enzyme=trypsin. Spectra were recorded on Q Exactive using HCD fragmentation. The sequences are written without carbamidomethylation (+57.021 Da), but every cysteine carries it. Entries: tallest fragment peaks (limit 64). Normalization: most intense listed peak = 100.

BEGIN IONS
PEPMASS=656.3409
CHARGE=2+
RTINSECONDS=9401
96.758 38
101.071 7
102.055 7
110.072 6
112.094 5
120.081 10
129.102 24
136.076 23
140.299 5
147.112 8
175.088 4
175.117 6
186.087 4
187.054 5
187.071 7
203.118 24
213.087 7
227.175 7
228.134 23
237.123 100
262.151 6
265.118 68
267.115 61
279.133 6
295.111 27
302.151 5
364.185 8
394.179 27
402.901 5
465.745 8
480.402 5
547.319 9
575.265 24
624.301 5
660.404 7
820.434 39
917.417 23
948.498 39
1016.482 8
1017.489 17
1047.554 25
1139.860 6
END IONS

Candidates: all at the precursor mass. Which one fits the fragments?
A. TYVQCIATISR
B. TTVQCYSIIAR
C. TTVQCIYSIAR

It is A, TYVQCIATISR.

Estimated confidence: almost certain, 99%
Peak identities: 237.123 [a2], 265.118 [b2], 820.434 [y7], 948.498 [y8], 1047.554 [y9], 228.134 [int(VQ)], 136.076 [immonium Y], 547.319 [y5], 364.185 [b3], 465.745 [y8-H2O^2], 101.071 [immonium Q], 660.404 [y6], 175.117 [y1], 262.151 [y2]
Apparently also in the isolation window: M[Oxidation]FVDLNPDSEK/2 at m/z 655.80, with 147.112 [y1], 295.111 [b2], 394.179 [b3], 575.265 [y5], 917.417 [y8], 1016.482 [y9]